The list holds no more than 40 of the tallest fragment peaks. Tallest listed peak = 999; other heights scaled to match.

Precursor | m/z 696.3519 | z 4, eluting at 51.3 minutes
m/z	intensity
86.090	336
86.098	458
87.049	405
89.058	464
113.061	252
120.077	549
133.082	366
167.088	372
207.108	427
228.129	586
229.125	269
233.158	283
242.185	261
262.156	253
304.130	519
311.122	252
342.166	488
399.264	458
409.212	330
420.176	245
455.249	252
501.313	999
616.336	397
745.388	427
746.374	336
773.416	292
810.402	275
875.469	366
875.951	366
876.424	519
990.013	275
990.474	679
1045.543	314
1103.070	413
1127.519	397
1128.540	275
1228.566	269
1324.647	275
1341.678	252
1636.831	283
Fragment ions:
y4+	501.31
y5+ +D	616.34
y6+ +E	745.39
y7+ +M	876.42
y8+ +N	990.47
y9+ +H	1127.52
y10+ +T	1228.57
y11+ +L	1341.68
y13+ +TH[Carbamidomethyl]	1636.83
y14++ +L	875.47
y17++ +LNI	1045.54
y11-NH3+	1324.65
y13-NH3++	810.40
int LTH[Carbamidomethyl]	409.21
imm(L/I)	86.10
y9+ M+1	1128.54
Proposed sequence: GSSSFLNLNILTH[Carbamidomethyl]LTHNMEDVLNR (unlikely)
Precursor neutral mass: 2781.378 Da

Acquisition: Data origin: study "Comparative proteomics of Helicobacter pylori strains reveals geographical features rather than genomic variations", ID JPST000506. The sample: organism: Helicobacter pylori. Protease used: trypsin.